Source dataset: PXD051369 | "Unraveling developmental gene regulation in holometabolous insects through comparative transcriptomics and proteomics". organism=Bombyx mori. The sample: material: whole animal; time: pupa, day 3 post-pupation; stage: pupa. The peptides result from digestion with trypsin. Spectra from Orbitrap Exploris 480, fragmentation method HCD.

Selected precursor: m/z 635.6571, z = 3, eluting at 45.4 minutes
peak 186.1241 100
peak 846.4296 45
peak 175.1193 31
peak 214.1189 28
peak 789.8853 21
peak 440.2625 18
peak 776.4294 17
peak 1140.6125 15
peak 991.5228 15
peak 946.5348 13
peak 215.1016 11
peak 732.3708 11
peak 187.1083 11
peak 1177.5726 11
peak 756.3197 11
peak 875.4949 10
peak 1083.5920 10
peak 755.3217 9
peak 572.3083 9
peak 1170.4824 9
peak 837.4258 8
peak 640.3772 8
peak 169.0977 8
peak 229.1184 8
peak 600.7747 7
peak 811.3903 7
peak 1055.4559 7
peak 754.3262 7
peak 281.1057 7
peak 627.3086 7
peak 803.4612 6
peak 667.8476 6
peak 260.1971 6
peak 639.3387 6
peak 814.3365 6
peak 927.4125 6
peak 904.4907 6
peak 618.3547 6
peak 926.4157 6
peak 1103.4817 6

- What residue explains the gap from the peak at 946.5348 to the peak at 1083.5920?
  The gap comes to 137.0572. The residue that fits is histidine (H), residue mass 137.0589.

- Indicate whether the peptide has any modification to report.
  No modification to report.

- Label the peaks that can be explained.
  186.1241  a3
846.4296  y16^2+
175.1193  y1
214.1189  b3
789.8853  y15^2+
776.4294  y7
1140.6125  y11
946.5348  y9
732.3708  y14^2+
187.1083  int. VS
875.4949  y8
1083.5920  y10
837.4258  y16-H2O^2+
169.0977  int. VS-H2O
229.1184  int. ID
667.8476  y13^2+
639.3387  y12^2+

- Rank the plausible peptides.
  {"GGVIDEGHGHAVSSQSIVR": 0.99}